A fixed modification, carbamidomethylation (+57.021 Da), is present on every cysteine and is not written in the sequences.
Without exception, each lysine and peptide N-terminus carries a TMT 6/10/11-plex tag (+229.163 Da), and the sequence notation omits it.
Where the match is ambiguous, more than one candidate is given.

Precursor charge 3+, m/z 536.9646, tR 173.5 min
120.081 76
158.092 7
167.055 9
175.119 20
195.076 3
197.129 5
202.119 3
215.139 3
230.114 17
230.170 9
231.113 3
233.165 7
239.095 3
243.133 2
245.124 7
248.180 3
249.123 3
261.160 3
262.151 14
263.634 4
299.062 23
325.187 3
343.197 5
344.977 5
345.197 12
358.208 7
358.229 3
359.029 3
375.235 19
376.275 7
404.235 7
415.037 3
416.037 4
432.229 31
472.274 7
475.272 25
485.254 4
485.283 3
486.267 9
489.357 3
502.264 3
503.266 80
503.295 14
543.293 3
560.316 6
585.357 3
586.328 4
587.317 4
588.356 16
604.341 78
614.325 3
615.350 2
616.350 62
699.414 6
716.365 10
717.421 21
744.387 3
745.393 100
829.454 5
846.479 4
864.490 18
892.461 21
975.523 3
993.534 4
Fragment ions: [(175.119, "y1 +R"), (262.151, "y2 +S"), (375.235, "y3 +L"), (503.295, "y4 +Q"), (604.341, "y5 +T"), (717.421, "y6 +L"), (864.490, "y7 +F"), (993.534, "y8 +E"), (345.197, "b1 +D"), (432.229, "b2 +S"), (503.266, "b3 +A"), (616.350, "b4 +L"), (745.393, "b5 +E"), (892.461, "b6 +F"), (158.092, "y1-NH3"), (245.124, "y2-NH3"), (358.208, "y3-NH3"), (485.283, "y4-H2O"), (486.267, "y4-NH3"), (586.328, "y5-H2O"), (587.317, "y5-NH3"), (699.414, "y6-H2O"), (846.479, "y7-H2O"), (975.523, "y8-H2O"), (485.254, "b3-H2O"), (404.235, "a2"), (475.272, "a3"), (588.356, "a4"), (197.129, "int. LT-H2O"), (202.119, "int. TQ-CO"), (215.139, "int. LT"), (230.114, "int. TQ"), (233.165, "int. FL-CO"), (243.133, "int. LE"), (261.160, "int. FL"), (325.187, "int. LTQ-H2O"), (343.197, "int. LTQ"), (120.081, "imm. F"), (230.170, "whole tag")]
Candidates:
  DSALEFLTQLSR, probability 99%
Modifications: only the fixed ones
Formula: C68[13C]4H118N17[15N]O23
Calculated monoisotopic mass: 1607.8722 Da
Error: -0.1 ppm
Intensity explained: 86%
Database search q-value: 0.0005
Protein match: Integrator complex assembly factor BRAT1 (BRAT1, Q6PJG6)
Location: 518-529
Species: Homo sapiens
Order taken from the database: none

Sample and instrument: Origin (species): Homo sapiens. Cryo-pulverized tissue lysed in 8 M urea, reduced, alkylated, LysC/trypsin digested, TMT 10-plex labelled, high-pH reversed-phase fractionated (24 fractions), nanoLC C18 50 cm, 180 min gradient, Q Exactive DDA HCD. Experimental condition: material: lung tissue; clinical group: never-smoker lung adenocarcinoma without EGFR or ALK alteration; extract: tryptic peptides, high-pH reversed-phase fraction, global proteome; fraction: 12. Proteins were cut into peptides with trypsin. These are HCD spectra acquired on Q Exactive.